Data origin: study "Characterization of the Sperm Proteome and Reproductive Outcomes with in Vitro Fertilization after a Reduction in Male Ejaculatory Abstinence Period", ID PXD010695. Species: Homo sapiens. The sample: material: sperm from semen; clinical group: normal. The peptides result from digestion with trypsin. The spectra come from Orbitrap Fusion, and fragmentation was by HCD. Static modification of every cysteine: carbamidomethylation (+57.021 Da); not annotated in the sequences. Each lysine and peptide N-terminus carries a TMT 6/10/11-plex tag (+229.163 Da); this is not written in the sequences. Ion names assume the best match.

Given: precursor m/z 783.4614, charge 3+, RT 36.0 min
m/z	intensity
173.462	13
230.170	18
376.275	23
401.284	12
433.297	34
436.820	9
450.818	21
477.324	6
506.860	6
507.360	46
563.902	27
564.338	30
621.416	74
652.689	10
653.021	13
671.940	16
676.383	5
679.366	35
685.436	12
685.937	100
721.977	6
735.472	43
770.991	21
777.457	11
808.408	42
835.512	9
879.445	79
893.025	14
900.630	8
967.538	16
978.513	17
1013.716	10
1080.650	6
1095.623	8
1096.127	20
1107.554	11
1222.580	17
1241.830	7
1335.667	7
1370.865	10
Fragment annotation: 376.275 y1 | 433.297 y2 | 564.338 y3 | 679.366 y4 | 808.408 y5 | 879.445 y6 | 978.513 y7 | 1107.554 y8 | 1222.580 y9 | 1335.667 y10 | 401.284 b3++ | 900.630 b4 | 450.818 b4++ | 1013.716 b5 | 507.360 b5++ | 563.902 b6++ | 1241.830 b7 | 621.416 b7++ | 1370.865 b8 | 685.937 b8++ | 735.472 b9++ | 770.991 b10++ | 835.512 b11++ | 893.025 b12++ | 777.457 p-H2O+++ | 230.170 tag ion
First choice: KITVLLDEVAEDMGK
Match confidence: 99%
Modifications: only the fixed ones
Formula: C96[13C]12H185N20[15N]3O31S
Mass error: -0.7 ppm
Explained intensity: 83%
Bonds covered: 12 of 14
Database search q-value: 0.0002
Source protein: Mucosa-associated lymphoid tissue lymphoma translocation protein 1 (MALT1, Q9UDY8)
Location: 524-538
Organism: Homo sapiens